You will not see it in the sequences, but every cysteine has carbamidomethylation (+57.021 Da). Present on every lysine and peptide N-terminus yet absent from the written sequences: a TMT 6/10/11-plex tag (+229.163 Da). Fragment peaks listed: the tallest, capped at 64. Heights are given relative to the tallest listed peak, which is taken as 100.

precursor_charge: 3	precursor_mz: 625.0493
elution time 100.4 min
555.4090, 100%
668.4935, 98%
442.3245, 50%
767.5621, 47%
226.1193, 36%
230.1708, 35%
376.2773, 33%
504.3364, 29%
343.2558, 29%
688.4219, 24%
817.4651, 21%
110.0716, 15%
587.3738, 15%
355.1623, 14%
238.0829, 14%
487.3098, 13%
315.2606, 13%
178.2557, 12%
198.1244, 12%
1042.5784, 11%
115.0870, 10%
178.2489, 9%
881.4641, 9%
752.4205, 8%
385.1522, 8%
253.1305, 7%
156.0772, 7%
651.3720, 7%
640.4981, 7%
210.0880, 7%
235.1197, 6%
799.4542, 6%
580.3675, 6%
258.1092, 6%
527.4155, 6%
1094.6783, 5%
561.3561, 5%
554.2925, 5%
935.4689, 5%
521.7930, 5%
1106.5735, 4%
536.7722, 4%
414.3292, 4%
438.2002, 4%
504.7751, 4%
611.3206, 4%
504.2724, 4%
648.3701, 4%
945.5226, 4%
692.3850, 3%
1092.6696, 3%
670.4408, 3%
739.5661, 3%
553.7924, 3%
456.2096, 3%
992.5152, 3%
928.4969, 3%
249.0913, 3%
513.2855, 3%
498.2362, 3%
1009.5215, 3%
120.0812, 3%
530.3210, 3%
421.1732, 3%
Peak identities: 376.2773 = y1, 504.3364 = y2, 651.3720 = y3, 752.4205 = y4, 881.4641 = y5, 1009.5215 = y6, 1106.5735 = y7, 553.7924 = y7²⁺, 343.2558 = b1, 442.3245 = b2, 555.4090 = b3, 668.4935 = b4, 767.5621 = b5, 487.3098 = y2-NH3, 587.3738 = y3-CH4SO, 688.4219 = y4-CH4SO, 817.4651 = y5-CH4SO, 945.5226 = y6-CH4SO, 1042.5784 = y7-CH4SO, 521.7930 = y7-CH4SO²⁺, 315.2606 = a1, 414.3292 = a2, 527.4155 = a3, 640.4981 = a4, 739.5661 = a5, 198.1244 = int. PQ-CO, 226.1193 = int. PQ, 249.0913 = int. TM[Oxidation], 258.1092 = int. QE, 355.1623 = int. PQE, 456.2096 = int. PQET, 230.1708 = cleaved tag
Rank 1: IVLIVPQETM[Oxidation]QK 99%
PTMs: oxidation on M10
Theoretical neutral mass: 1872.1160 Da
Mass error: +5.4 ppm
Cleavages seen: 11 of 11
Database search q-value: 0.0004
Protein's organism: Desulfitobacterium hafniense

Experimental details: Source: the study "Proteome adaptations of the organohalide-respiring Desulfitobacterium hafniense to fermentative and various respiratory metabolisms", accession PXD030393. The material is from Desulfitobacterium hafniense DCB-2. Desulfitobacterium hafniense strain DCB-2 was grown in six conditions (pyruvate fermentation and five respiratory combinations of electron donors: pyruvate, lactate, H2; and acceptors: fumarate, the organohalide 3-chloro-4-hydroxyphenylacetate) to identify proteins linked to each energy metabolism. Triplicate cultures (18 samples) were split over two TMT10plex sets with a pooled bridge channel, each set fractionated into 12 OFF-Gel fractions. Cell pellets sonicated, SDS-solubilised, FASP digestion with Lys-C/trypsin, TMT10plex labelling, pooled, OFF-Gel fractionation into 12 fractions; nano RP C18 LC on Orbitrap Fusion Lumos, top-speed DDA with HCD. Experimental condition: strain: DCB-2; material: cells; extract: OFF-Gel peptide fraction; fraction: 04. Digestion was done with trypsin. Recorded with HCD fragmentation (instrument: Orbitrap Fusion Lumos).